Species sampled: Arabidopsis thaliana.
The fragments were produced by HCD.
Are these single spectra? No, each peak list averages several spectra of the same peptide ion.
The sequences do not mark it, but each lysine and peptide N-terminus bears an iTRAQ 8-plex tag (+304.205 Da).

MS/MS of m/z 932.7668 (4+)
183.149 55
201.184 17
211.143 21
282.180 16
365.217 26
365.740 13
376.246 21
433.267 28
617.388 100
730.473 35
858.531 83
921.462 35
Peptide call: AGLALQPIATALFANSPFTEGKPNGFLSMR (tentative)
Labelled peaks:
- 183.15: internal-PI-CO
- 211.14: internal-PI
- 282.18: internal-PIA
- 376.25: b1
- 433.27: b2
- 617.39: b4
- 730.47: b5
- 858.53: b6
- 921.46: y8